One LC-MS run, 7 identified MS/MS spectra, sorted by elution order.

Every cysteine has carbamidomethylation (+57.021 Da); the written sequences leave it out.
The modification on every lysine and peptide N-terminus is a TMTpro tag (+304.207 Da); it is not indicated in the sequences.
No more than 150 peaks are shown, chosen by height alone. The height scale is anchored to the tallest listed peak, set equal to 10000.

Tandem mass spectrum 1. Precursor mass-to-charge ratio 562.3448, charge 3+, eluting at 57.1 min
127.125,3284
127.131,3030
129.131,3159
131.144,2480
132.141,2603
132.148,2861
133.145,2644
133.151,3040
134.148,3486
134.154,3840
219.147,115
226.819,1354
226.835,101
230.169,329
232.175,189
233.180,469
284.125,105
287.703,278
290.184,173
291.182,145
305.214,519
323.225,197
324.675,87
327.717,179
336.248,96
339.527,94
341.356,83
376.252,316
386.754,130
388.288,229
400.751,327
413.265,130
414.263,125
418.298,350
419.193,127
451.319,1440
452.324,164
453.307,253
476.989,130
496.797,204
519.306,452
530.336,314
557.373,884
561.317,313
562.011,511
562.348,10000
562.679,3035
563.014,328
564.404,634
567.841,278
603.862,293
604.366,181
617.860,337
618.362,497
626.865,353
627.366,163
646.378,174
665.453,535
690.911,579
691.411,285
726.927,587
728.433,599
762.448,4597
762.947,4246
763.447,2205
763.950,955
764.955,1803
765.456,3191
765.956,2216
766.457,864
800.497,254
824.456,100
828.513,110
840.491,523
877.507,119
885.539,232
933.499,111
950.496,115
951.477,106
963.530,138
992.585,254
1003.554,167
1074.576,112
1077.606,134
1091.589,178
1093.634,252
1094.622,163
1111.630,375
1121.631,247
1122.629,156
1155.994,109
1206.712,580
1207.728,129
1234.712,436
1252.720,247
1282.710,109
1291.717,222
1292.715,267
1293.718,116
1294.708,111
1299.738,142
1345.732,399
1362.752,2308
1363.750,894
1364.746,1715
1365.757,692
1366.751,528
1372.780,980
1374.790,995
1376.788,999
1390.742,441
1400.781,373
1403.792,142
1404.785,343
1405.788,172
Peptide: LRPEGYTLK
Match confidence: 0.99
Annotation: 127.125 reporter ion | 127.131 reporter ion | 129.131 reporter ion | 131.144 reporter ion | 132.141 reporter ion | 132.148 reporter ion | 133.145 reporter ion | 133.151 reporter ion | 134.148 reporter ion | 134.154 reporter ion | 287.703 b2++ | 305.214 whole tag | 327.717 b3-NH3++ | 400.751 b4++ | 418.298 b1 | 451.319 y1 | 452.324 y1 isotope | 557.373 b2-NH3 | 562.348 precursor+++ | 562.679 precursor+++ isotope | 563.014 precursor+++ 2nd isotope | 564.404 y2 | 617.860 b8++ | 618.362 b8++ isotope | 665.453 y3 | 800.497 b4 | 828.513 y4 | 840.491 b5-NH3 | 885.539 y5 | 1003.554 b6-NH3 | 1093.634 a7 | 1111.630 y7 | 1121.631 b7 | 1122.629 b7 isotope | 1206.712 a8 | 1234.712 b8

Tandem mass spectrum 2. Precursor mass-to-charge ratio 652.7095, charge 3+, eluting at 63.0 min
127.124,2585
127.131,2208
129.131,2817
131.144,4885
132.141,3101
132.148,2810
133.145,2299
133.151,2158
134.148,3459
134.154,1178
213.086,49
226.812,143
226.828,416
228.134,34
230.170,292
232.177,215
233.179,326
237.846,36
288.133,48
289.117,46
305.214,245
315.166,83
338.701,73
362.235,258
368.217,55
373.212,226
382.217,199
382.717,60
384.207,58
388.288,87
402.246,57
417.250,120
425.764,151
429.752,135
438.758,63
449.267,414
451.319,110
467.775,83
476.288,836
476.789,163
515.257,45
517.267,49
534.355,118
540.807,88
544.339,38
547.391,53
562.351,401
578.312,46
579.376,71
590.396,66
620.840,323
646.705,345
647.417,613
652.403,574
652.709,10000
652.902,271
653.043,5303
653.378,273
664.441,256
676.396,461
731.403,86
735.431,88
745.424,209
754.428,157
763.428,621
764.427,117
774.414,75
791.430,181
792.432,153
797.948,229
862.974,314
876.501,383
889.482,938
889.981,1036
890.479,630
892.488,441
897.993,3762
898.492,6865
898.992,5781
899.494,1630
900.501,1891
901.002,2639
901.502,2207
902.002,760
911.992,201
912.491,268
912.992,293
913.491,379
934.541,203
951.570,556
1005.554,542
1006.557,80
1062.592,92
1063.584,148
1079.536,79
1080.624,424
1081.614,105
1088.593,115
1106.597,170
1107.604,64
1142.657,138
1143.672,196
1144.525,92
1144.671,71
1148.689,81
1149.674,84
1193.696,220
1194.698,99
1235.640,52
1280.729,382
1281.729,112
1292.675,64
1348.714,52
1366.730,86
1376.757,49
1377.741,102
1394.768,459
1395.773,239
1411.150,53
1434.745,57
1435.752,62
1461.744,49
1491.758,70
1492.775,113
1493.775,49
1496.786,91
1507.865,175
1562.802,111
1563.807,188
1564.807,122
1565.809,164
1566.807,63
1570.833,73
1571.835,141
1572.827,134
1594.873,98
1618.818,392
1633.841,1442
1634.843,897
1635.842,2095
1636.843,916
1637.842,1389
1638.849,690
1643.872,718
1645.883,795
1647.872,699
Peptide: GSINSLETWGKR
Match confidence: 0.99
Annotation: 127.124 reporter ion | 127.131 reporter ion | 129.131 reporter ion | 131.144 reporter ion | 132.141 reporter ion | 132.148 reporter ion | 133.145 reporter ion | 133.151 reporter ion | 134.148 reporter ion | 134.154 reporter ion | 305.214 whole tag | 315.166 int(SIN) | 362.235 b1 | 417.250 y4-NH3++ | 425.764 y4++ | 449.267 b2 | 467.775 y5-NH3++ | 476.288 y5++ | 476.789 y5++ isotope | 534.355 a3 | 540.807 y6++ | 544.339 b3-H2O | 562.351 b3 | 590.396 y2-NH3 | 646.705 precursor-H2O+++ | 647.417 y3-NH3 | 652.709 precursor+++ | 653.043 precursor+++ isotope | 653.378 precursor+++ 2nd isotope | 664.441 y3 | 676.396 b4 | 735.431 a5 | 745.424 b5-H2O | 754.428 y10++ | 763.428 b5 | 764.427 b5 isotope | 797.948 y11++ | 876.501 b6 | 934.541 y5-NH3 | 951.570 y5 | 1005.554 b7 | 1006.557 b7 isotope | 1062.592 y6-H2O | 1063.584 y6-NH3 | 1080.624 y6 | 1088.593 b8-H2O | 1106.597 b8 | 1107.604 b8 isotope | 1193.696 y7 | 1194.698 y7 isotope | 1280.729 y8 | 1281.729 y8 isotope | 1292.675 b9 | 1376.757 y9-H2O | 1377.741 y9-NH3 | 1394.768 y9 | 1395.773 y9 isotope | 1507.865 y10 | 1594.873 y11

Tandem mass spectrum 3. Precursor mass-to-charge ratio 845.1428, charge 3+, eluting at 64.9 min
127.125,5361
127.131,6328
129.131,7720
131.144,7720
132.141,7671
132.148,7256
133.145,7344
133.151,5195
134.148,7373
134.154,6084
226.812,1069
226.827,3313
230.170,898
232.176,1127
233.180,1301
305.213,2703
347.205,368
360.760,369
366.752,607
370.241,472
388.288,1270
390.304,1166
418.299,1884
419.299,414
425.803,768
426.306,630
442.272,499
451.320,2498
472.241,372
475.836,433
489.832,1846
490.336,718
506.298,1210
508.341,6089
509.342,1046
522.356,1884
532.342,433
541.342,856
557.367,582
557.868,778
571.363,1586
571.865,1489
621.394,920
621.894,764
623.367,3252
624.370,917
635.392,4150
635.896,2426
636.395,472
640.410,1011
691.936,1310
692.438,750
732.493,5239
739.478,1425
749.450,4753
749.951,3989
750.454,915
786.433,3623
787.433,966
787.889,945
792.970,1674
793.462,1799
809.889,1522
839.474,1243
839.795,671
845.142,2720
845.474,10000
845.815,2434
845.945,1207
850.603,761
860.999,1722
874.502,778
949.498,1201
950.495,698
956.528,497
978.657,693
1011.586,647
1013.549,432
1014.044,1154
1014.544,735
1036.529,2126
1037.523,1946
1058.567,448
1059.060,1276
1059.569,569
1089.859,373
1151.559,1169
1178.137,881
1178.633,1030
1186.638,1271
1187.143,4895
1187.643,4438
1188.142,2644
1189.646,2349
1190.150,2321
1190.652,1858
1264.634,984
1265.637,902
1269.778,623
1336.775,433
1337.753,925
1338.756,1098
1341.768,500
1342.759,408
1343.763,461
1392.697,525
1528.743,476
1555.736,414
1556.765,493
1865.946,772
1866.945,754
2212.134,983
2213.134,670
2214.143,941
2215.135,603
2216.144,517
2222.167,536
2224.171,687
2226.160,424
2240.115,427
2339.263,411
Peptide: IKQYQLDSYYDGK
Match confidence: 0.99
Annotation: 127.125 reporter ion | 127.131 reporter ion | 129.131 reporter ion | 131.144 reporter ion | 132.141 reporter ion | 132.148 reporter ion | 133.145 reporter ion | 133.151 reporter ion | 134.148 reporter ion | 134.154 reporter ion | 305.213 whole tag | 390.304 a1 | 418.299 b1 | 419.299 b1 isotope | 425.803 b2++ | 426.306 b2++ isotope | 451.320 y1 | 489.832 b3++ | 490.336 b3++ isotope | 508.341 y2 | 509.342 y2 isotope | 571.363 b4++ | 571.865 b4++ isotope | 623.367 y3 | 624.370 y3 isotope | 635.392 b5++ | 635.896 b5++ isotope | 636.395 b5++ 2nd isotope | 691.936 b6++ | 692.438 b6++ isotope | 749.450 b7++ | 749.951 b7++ isotope | 750.454 b7++ 2nd isotope | 786.433 y4 | 787.433 y4 isotope | 792.970 b8++ | 839.474 precursor-NH3+++ | 845.142 precursor+++ | 850.603 b2 | 874.502 b9++ | 949.498 y5 | 950.495 y5 isotope | 978.657 b3 | 1013.549 b11++ | 1036.529 y6 | 1058.567 y12++ | 1151.559 y7 | 1264.634 y8 | 1265.637 y8 isotope | 1269.778 b5 | 1392.697 y9

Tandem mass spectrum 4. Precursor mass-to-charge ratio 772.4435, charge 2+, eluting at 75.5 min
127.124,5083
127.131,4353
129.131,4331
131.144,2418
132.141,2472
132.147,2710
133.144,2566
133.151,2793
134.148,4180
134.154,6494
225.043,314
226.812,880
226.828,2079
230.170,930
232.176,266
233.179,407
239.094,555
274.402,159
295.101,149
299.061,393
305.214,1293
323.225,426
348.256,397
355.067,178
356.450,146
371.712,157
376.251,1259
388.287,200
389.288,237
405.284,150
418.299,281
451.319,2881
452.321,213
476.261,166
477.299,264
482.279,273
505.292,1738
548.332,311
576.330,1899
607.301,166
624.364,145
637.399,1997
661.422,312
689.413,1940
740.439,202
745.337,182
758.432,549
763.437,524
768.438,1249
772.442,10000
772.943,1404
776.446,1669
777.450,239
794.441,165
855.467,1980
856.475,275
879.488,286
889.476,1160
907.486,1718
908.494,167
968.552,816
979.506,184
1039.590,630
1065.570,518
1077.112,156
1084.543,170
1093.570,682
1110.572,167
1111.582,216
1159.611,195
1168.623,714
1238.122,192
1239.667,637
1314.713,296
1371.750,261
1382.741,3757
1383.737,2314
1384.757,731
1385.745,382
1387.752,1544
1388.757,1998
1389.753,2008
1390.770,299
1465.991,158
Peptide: AEALSMWK
Match confidence: 0.99
Annotation: 127.124 reporter ion | 127.131 reporter ion | 129.131 reporter ion | 131.144 reporter ion | 132.141 reporter ion | 132.147 reporter ion | 133.144 reporter ion | 133.151 reporter ion | 134.148 reporter ion | 134.154 reporter ion | 305.214 whole tag | 348.256 a1 | 376.251 b1 | 451.319 y1 | 452.321 y1 isotope | 477.299 a2 | 505.292 b2 | 548.332 a3 | 576.330 b3 | 637.399 y2 | 661.422 a4 | 689.413 b4 | 758.432 b5-H2O | 763.437 precursor-H2O++ | 768.438 y3 | 772.442 precursor++ | 772.943 precursor++ isotope | 776.446 b5 | 777.450 b5 isotope | 855.467 y4 | 856.475 y4 isotope | 879.488 a6 | 889.476 b6-H2O | 907.486 b6 | 908.494 b6 isotope | 968.552 y5 | 1039.590 y6 | 1065.570 a7 | 1093.570 b7 | 1168.623 y7

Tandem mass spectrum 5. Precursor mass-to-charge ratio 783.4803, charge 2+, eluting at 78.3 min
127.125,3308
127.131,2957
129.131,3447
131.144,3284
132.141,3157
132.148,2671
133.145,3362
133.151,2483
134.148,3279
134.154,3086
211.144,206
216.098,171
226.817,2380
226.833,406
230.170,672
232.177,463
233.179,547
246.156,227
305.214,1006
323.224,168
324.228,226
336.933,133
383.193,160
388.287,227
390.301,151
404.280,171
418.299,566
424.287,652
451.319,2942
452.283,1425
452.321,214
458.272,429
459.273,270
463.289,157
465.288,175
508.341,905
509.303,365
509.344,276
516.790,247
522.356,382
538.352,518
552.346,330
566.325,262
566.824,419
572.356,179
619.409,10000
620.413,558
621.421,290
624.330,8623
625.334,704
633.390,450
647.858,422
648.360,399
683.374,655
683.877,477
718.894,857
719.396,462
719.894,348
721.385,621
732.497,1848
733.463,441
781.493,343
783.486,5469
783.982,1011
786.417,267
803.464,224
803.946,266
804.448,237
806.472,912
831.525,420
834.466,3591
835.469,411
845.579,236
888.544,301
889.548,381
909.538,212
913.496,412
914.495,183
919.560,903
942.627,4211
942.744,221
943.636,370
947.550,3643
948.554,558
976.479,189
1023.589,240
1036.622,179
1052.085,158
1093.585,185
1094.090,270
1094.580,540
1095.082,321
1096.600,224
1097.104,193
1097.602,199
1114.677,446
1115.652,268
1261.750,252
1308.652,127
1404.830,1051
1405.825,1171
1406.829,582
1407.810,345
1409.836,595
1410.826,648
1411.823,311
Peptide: FGDPLLPAK
Match confidence: 0.99
Annotation: 127.125 reporter ion | 127.131 reporter ion | 129.131 reporter ion | 131.144 reporter ion | 132.141 reporter ion | 132.148 reporter ion | 133.145 reporter ion | 133.151 reporter ion | 134.148 reporter ion | 134.154 reporter ion | 211.144 int(PL) | 305.214 whole tag | 324.228 int(PLL) | 383.193 int(GDPL) | 424.287 a1 | 451.319 y1 | 452.283 b1 | 452.321 y1 isotope | 509.303 b2 | 522.356 y2 | 619.409 y3 | 620.413 y3 isotope | 621.421 y3 2nd isotope | 624.330 b3 | 625.334 b3 isotope | 721.385 b4 | 732.497 y4 | 806.472 a5 | 834.466 b5 | 835.469 b5 isotope | 845.579 y5 | 919.560 a6 | 942.627 y6 | 943.636 y6 isotope | 947.550 b6 | 948.554 b6 isotope | 1114.677 y8

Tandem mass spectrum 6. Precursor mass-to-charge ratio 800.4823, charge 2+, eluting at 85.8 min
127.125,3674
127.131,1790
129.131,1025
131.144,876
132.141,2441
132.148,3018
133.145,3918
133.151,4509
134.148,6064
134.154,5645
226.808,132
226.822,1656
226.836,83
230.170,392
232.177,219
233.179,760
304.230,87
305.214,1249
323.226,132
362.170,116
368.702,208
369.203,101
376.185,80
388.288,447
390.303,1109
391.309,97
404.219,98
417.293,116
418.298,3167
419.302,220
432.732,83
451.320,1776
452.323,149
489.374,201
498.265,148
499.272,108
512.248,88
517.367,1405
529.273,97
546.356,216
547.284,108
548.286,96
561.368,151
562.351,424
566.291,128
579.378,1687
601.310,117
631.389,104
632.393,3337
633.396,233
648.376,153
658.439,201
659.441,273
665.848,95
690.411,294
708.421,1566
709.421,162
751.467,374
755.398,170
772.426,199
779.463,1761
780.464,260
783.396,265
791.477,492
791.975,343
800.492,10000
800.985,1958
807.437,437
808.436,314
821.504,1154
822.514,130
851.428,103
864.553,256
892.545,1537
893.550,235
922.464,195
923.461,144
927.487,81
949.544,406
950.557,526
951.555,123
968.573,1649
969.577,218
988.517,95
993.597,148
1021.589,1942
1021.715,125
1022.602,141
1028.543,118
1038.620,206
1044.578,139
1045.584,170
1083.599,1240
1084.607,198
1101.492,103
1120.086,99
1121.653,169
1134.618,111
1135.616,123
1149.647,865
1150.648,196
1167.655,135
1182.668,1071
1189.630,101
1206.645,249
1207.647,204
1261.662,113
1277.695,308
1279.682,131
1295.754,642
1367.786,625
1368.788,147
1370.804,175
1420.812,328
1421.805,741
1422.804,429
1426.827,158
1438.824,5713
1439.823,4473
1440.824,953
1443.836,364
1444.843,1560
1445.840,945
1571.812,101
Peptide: LVDFLEQK
Match confidence: 0.99
Annotation: 127.125 reporter ion | 127.131 reporter ion | 129.131 reporter ion | 131.144 reporter ion | 132.141 reporter ion | 132.148 reporter ion | 133.145 reporter ion | 133.151 reporter ion | 134.148 reporter ion | 134.154 reporter ion | 305.214 whole tag | 362.170 int(VDF) | 376.185 int(DFL) | 390.303 a1 | 391.309 a1 isotope | 418.298 b1 | 419.302 b1 isotope | 451.320 y1 | 452.323 y1 isotope | 489.374 a2 | 517.367 b2 | 561.368 y2-H2O | 562.351 y2-NH3 | 579.378 y2 | 632.393 b3 | 633.396 b3 isotope | 690.411 y3-H2O | 708.421 y3 | 709.421 y3 isotope | 751.467 a4 | 779.463 b4 | 780.464 b4 isotope | 791.477 precursor-H2O++ | 791.975 precursor-H2O++ isotope | 821.504 y4 | 822.514 y4 isotope | 864.553 a5 | 892.545 b5 | 893.550 b5 isotope | 950.557 y5-H2O | 951.555 y5-H2O isotope | 968.573 y5 | 969.577 y5 isotope | 993.597 a6 | 1021.589 b6 | 1022.602 b6 isotope | 1083.599 y6 | 1084.607 y6 isotope | 1121.653 a7 | 1149.647 b7 | 1150.648 b7 isotope | 1182.668 y7

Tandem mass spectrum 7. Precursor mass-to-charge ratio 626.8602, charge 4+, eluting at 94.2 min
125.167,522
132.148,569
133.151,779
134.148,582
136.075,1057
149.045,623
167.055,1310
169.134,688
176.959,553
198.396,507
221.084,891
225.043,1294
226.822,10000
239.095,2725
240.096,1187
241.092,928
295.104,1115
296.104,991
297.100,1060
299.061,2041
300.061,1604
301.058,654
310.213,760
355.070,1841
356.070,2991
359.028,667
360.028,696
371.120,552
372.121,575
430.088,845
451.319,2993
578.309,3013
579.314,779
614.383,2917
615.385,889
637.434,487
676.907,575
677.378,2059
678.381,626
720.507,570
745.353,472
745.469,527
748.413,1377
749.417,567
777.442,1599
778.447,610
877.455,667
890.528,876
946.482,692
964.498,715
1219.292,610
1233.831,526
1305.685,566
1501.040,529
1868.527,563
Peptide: ASDVAESLLDLPVLYYK
Match confidence: 0.99
Annotation: 132.148 reporter ion | 133.151 reporter ion | 134.148 reporter ion | 136.075 Y immonium | 310.213 int(LPV) | 451.319 y1 | 578.309 b3 | 579.314 b3 isotope | 614.383 y2 | 615.385 y2 isotope | 677.378 b4 | 678.381 b4 isotope | 748.413 b5 | 749.417 b5 isotope | 777.442 y3 | 778.447 y3 isotope | 877.455 b6 | 890.528 y4 | 946.482 b7-H2O | 964.498 b7 | 1305.685 b10

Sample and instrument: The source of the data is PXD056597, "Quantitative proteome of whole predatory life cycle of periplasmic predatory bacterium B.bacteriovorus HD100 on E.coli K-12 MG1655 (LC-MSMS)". Derived from Bdellovibrio bacteriovorus HD100. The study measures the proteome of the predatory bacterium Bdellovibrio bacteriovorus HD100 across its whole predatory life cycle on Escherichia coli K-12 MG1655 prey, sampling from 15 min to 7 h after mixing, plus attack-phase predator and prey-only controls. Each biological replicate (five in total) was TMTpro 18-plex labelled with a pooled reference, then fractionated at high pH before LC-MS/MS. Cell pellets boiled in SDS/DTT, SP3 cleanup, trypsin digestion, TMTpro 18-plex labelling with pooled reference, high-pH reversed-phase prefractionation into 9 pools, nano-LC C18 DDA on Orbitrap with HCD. The sample: strain: HD100 and K-12 MG1655; material: cell pellet; genotype: wild type; medium: Ca/HEPES buffer. Digestion protease: trypsin. Spectrometer: Orbitrap Fusion Lumos.